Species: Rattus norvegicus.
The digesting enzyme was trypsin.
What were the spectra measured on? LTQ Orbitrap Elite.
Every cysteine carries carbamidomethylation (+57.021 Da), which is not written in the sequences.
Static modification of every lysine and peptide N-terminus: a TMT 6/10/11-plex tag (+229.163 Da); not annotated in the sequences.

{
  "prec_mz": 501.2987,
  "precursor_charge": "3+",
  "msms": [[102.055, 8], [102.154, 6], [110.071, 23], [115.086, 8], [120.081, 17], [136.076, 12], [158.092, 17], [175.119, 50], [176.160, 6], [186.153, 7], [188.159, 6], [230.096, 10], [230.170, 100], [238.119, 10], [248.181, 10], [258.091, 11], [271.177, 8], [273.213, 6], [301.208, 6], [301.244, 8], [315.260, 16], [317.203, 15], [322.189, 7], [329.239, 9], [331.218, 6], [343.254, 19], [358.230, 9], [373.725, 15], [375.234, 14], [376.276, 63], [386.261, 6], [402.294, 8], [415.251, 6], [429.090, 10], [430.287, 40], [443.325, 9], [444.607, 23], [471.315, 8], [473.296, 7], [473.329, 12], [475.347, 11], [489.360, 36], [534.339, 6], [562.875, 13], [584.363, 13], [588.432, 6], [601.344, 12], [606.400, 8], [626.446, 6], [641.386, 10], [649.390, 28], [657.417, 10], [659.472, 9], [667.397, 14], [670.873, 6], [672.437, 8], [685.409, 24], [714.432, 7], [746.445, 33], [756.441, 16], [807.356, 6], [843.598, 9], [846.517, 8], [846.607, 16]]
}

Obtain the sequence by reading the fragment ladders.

Precursor at m/z 501.2987 and 3+, hence neutral mass 1500.874 Da.

y ladder, read from the C-terminal end, beginning with water plus a proton (19.018):
y1 376.276: +357.258 = K(+229.16)
y2 489.360: +113.084 = L/I
y3 649.390: +160.030 = C(+57.02)
y4 746.445: +97.055 = P
Mass difference, last y ion to MH+: 755.44 = residues not identified by this step

b ions in order from the N-terminus, measured from a proton (1.007):
b1 317.203: +316.196 = S with the terminal +229.16
b2 430.287: +113.084 = L/I
b4 584.363: +154.076 = possibly G + P
b5 685.409: +101.046 = T
b6 756.441: +71.032 = A

Combined: SL{154.076}TAPCLK. These steps give only the mass of each gap. L is written for L/I.

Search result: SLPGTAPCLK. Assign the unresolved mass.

- PG: calculated 154.074, observed 154.076
Whole peptide: calculated 1500.874 Da, measured 1500.874.

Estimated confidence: 99%
Annotation:
230.170: tag ion
317.203: b1
373.725: y4++
376.276: y1
402.294: a2
430.287: b2
489.360: y2
584.363: b4
649.390: y3
657.417: a5
667.397: b5-H2O
685.409: b5
746.445: y4
756.441: b6